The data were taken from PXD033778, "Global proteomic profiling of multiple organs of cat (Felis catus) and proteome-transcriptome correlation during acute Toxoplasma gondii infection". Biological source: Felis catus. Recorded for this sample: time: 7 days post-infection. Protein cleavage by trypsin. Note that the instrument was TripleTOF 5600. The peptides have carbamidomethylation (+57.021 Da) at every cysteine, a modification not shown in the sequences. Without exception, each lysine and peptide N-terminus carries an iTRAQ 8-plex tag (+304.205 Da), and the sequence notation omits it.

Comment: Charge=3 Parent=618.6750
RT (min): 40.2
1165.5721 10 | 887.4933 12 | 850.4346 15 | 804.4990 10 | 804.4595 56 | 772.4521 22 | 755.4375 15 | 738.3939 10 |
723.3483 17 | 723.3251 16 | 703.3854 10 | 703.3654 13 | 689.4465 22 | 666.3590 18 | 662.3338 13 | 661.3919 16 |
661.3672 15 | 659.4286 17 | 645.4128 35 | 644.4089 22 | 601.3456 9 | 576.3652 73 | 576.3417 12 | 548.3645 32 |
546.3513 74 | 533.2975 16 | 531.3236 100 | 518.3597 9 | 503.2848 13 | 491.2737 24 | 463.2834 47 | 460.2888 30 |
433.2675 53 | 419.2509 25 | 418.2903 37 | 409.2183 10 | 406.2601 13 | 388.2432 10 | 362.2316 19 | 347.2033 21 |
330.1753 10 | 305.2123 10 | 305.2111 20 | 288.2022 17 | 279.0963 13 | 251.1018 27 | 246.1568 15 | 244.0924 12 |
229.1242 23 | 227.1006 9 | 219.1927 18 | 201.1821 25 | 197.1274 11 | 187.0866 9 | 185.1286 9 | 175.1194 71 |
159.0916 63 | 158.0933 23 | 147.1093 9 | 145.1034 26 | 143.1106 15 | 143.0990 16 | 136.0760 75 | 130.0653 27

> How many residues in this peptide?
It has 14 residues.

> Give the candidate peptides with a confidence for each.
TGLIDYDQLALTAR
Estimated probability: 99%

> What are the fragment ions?
175.1194 [y1] | 246.1568 [y2] | 347.2033 [y3] | 460.2888 [y4] | 531.3236 [y5] | 644.4089 [y6] | 887.4933 [y8] | 1165.5721 [y10] | 406.2601 [b1] | 463.2834 [b2] | 576.3652 [b3] | 689.4465 [b4] | 158.0933 [y1-NH3] | 330.1753 [y3-NH3] | 755.4375 [y7-NH3] | 548.3645 [a3] | 136.0760 [imm. Y] | 305.2123 [intact tag]

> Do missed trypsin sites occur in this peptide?
None were missed.